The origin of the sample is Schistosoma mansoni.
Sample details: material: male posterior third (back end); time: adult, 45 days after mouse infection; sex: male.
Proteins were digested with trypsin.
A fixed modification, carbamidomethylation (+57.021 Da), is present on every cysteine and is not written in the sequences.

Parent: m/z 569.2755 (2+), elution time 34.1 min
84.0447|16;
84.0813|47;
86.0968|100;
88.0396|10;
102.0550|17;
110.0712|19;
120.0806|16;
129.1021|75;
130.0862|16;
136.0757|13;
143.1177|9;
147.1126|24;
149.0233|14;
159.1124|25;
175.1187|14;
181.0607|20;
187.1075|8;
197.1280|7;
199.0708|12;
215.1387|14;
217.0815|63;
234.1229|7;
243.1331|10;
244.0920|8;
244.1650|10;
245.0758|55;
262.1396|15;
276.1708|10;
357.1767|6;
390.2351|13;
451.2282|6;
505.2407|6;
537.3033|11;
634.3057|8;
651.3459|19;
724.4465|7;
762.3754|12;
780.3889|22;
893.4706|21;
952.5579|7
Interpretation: DELENFKDK
Chance of being right: 0.99
Modifications: none; Elemental formula: C49H76N12O19; Calculated mass: 1136.5350 Da; Precursor error: +1.3 ppm; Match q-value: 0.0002; Organism: Schistosoma mansoni; Measured neutral mass: 1136.536 Da; Order not shown by the fragments: D1-E2
Peak assignments: 84.0447 [imm. E-H2O], 84.0813 [imm. K-NH3], 86.0968 [imm. L/I], 88.0396 [a1], 102.0550 [imm. E], 120.0806 [imm. F], 129.1021 [y1-H2O], 130.0862 [y1-NH3], 147.1126 [y1], 215.1387 [internal EL-CO], 217.0815 [a2], 243.1331 [internal EL], 244.0920 [internal EN], 245.0758 [b2], 262.1396 [y2], 276.1708 [internal FK], 357.1767 [internal LEN], 390.2351 [y3], 505.2407 [internal NFKD], 537.3033 [y4], 651.3459 [y5], 762.3754 [y6-H2O], 780.3889 [y6], 893.4706 [y7]